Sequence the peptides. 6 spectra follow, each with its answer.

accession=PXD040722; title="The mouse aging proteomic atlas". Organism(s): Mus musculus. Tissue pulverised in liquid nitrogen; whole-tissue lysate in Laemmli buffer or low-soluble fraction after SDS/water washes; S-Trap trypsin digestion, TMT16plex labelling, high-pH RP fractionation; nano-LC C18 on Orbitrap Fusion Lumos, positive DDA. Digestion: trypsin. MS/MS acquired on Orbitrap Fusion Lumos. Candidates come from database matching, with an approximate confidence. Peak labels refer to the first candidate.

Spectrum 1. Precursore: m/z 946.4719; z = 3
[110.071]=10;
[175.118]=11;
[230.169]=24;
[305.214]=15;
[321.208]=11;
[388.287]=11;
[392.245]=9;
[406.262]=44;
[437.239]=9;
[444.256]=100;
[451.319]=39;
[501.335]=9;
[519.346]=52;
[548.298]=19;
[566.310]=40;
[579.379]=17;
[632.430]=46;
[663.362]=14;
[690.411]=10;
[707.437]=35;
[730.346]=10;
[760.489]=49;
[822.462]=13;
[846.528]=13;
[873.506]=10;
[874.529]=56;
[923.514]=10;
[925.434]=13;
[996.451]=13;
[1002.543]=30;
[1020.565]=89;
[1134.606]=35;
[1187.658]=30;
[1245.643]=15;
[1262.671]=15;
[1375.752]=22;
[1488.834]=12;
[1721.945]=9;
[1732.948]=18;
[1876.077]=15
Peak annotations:
ion	m/z
y1 +R	175.118
y4 +PAT	444.256
y7 +NGD	730.346
y9 +HE	996.451
b1 +(tmtpro)-S	392.245
b3 +SS	566.310
b4 +P	663.362
b6 +PI	873.506
b7 +E	1002.543
b3-H2O	548.298
PPIE internal	437.239
imm. H	110.071
cleaved tag	305.214
Top candidate: (tmtpro)-SSSPPIEIQQNGDALHENGDPATR - 0.90
Intensity explained: 29%
Cleavages seen: 9 of 23
Measured neutral mass: 2836.394 Da
Stretches of unproven order: P5-I6, I8-L15, H16-E17, N18-D20, P21-T23

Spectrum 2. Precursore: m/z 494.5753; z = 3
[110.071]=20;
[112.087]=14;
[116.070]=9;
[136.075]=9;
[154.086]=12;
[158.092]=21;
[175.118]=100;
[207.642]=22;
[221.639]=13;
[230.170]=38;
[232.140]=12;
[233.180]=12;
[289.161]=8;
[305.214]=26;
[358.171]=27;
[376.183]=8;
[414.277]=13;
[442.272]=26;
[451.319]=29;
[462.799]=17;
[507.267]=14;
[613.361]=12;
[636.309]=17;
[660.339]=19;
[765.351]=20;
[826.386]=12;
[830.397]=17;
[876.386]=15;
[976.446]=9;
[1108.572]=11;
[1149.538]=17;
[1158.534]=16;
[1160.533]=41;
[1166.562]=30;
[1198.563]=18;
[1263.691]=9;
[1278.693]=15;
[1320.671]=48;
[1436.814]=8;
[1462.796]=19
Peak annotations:
ion	m/z
y1 +R	175.118
y2 +G	232.140
y4 +FQ	507.267
y5 +E	636.309
y6 +E	765.351
b1 +(tmtpro)-H	442.272
b1 2+	221.639
y1-NH3	158.092
y7-NH3	876.386
y8-CH4SO	976.446
a1	414.277
imm. H	110.071
imm. R-NH3	112.087
cleaved tag	305.214
Top candidate: (tmtpro)-HM(ox)QEEFQGR - 0.99
Intensity explained: 40%
Cleavages seen: 6 of 8
Measured neutral mass: 1480.704 Da
Stretches of unproven order: M2-Q3, F6-Q7

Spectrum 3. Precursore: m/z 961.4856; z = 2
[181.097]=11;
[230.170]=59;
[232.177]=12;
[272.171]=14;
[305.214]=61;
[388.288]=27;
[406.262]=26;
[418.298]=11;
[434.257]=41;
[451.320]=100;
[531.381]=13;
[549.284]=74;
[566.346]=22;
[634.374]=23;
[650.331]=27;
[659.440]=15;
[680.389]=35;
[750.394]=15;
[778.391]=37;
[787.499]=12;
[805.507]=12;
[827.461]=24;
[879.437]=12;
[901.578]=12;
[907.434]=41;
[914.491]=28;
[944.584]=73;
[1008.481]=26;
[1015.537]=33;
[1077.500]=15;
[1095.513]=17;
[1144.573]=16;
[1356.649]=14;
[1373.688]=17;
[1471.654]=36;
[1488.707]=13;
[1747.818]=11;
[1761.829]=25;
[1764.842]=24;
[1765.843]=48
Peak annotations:
ion	m/z
y1 +K(tmtpro)	451.320
y2 +D	566.346
y3 +N	680.389
y4 +F	827.461
y5 +S	914.491
y6 +T	1015.537
y7 +E	1144.573
y9 +TQ	1373.688
y10 +D	1488.707
b1 +(tmtpro)-E	434.257
b2 +D	549.284
b3 +T	650.331
b4 +Q	778.391
b5 +E	907.434
b6 +T	1008.481
b7 +S	1095.513
b10 +FND	1471.654
b7-H2O	1077.500
a1	406.262
a4	750.394
a5	879.437
cleaved tag	305.214
Top candidate: (tmtpro)-EDTQETSFNDK(tmtpro) - 0.99
Intensity explained: 63%
Cleavages seen: 10 of 10
Measured neutral mass: 1920.957 Da
Stretches of unproven order: none

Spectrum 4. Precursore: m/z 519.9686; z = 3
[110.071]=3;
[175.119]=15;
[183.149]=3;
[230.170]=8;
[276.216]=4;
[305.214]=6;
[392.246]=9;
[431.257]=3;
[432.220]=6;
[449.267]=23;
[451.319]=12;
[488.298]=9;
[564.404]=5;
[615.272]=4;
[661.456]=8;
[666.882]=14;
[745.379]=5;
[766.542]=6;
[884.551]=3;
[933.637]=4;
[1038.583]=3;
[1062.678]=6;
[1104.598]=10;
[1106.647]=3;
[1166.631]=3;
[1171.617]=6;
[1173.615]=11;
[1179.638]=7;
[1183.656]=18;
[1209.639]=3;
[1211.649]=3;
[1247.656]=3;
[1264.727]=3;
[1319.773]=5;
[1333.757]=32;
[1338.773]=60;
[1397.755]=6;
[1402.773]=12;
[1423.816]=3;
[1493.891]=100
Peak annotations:
ion	m/z
y1 +R	175.119
y3 +QE	432.220
y6 +K(tmtpro)LE	1106.647
b2 +(tmtpro)-M(ox)K(tmtpro)	884.551
b3-CH4SO	933.637
b4-CH4SO	1062.678
b6-CH4SO	1319.773
cleaved tag	305.214
Top candidate: (tmtpro)-M(ox)K(tmtpro)LEQER - 0.90
Intensity explained: 11%
Cleavages seen: 4 of 6
Measured neutral mass: 1556.884 Da
Stretches of unproven order: L3-E4, Q5-E6

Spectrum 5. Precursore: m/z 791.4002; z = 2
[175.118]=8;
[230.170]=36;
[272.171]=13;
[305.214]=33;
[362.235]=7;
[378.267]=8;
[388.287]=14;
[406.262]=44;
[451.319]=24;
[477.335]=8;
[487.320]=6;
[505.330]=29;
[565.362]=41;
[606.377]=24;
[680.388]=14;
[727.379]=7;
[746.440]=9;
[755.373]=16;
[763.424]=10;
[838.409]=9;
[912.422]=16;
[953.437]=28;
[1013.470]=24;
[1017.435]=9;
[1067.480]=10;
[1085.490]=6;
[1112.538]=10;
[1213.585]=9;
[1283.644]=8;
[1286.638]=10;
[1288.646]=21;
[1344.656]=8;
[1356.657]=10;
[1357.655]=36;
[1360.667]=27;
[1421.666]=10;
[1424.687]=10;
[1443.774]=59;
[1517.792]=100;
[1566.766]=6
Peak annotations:
ion	m/z
y1 +K[+304.2071]	451.319
y2 +N	565.362
y3 +D	680.388
b1 +[+304.2071]-T	406.262
b2 +V	505.330
b3 +T	606.377
b4 +C[+45.9877]	755.373
b6 +M[+15.9949]D	1017.435
y4-CH4SO	763.424
y5-CH4SO	912.422
y6-CH4SO	1013.470
y7-CH4SO	1112.538
b2-H2O	487.320
b5-CH4SO	838.409
b6-CH4SO	953.437
b7-CH4SO	1067.480
a1	378.267
a2	477.335
a4	727.379
cleaved tag	305.214
Top candidate: [+304.2071]-TVTC[+45.9877]M[+15.9949]DNK[+304.2071] - 0.90
Measured neutral mass: 1580.786 Da

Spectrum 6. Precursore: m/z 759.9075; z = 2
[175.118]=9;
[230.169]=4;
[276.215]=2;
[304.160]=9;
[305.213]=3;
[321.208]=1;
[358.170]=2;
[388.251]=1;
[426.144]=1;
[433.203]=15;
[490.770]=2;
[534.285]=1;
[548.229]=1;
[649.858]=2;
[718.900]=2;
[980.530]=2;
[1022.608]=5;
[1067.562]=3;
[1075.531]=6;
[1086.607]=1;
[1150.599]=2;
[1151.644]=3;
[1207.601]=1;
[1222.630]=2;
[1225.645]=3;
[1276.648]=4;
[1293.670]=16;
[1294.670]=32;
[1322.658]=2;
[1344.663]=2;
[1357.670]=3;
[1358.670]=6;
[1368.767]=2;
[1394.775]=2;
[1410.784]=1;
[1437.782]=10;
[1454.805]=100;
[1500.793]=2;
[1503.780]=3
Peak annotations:
ion	m/z
y1 +R	175.118
y2 +E	304.160
y3 +E	433.203
y4 +D	548.229
y5 +K(tmtpro)	980.530
y5 2+	490.770
y6 +S	1067.562
y6 2+	534.285
b4	1086.607
b4-CH4SO	1022.608
b5-CH4SO	1151.644
cleaved tag	305.213
Top candidate: (tmtpro)-M(ox)SK(tmtpro)DEER - 0.99
Intensity explained: 20%
Cleavages seen: 6 of 6
Measured neutral mass: 1517.800 Da
Stretches of unproven order: none